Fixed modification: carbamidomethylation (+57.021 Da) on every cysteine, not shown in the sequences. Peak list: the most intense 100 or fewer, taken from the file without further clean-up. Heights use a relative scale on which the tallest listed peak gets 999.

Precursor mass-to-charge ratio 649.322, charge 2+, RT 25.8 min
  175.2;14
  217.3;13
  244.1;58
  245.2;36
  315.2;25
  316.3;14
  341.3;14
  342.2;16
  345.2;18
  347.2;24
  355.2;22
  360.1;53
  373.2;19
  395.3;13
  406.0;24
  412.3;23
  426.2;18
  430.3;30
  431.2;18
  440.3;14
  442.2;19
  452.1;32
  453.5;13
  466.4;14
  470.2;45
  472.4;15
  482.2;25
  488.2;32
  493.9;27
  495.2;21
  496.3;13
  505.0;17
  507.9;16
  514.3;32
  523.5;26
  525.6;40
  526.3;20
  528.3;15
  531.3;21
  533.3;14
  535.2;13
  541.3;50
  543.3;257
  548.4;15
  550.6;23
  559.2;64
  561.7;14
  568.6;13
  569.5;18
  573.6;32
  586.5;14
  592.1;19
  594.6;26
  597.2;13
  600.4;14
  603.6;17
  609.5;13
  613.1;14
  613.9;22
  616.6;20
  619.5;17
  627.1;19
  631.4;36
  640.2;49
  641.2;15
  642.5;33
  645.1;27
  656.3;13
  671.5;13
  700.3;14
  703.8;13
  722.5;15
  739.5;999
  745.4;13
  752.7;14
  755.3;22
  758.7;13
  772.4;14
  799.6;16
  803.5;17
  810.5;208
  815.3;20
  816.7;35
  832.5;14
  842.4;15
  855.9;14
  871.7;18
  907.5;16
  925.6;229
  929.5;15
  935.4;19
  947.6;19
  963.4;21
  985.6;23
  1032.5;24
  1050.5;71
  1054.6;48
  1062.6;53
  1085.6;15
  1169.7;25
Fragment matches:
y(3) +TAR 347.2
y(5) +PV 543.3
y(6) +V 642.5
y(7) +P 739.5
y(8) +A 810.5
y(9) +D 925.6
y(10) +E 1054.6
y(11) +D 1169.7
b(3) +GAD 244.1
b(5) +ED 488.2
b(6) +A 559.2
b(8) +PV 755.3
b(4)-H2O 355.2
b(5)-H2O 470.2
b(6)-H2O 541.3
a(6) 531.3
Ranking:
* GADEDAPVPVTAR (confident)
Mods: none; Molecular formula: C54H88N16O21; Measured neutral mass: 1296.629 Da

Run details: The digest was prepared with trypsin. The mass spectrometer was Orbitrap Fusion Lumos. The fragment scans are low resolution (about ±0.5 m/z).